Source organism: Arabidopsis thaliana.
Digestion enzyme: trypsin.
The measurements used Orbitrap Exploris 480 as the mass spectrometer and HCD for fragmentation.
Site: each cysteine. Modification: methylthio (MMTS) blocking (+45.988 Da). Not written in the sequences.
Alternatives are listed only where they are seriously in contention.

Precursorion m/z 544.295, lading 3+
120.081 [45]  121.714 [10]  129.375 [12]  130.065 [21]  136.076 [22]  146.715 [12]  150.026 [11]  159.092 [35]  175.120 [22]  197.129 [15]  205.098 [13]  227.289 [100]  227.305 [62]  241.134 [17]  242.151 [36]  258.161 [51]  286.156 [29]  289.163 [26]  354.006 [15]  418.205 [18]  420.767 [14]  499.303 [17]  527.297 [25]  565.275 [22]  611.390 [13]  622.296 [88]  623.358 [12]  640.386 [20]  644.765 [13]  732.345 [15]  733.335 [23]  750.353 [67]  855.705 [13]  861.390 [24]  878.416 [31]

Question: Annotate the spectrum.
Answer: y1 +R (175.120), y2 +N (289.163), y3 +E (418.205), y4 +F (565.275), y5 +G (622.296), y6 +Q (750.353), y7 +Q (878.416), b2 +WV (286.156), b5 +IGA (527.297), b6 +I (640.386), y6-H2O (732.345), y6-NH3 (733.335), y7-NH3 (861.390), a2 (258.161), a5 (499.303), int GF (205.098), int LQ (242.151), imm F (120.081), imm W (159.092)

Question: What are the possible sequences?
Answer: WVIGAILQQGFENR [0.99]

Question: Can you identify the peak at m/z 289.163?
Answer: The peak at m/z 289.163 is y2: the last 2 residues (NR), charge 1+.

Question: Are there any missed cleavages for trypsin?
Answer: No missed sites.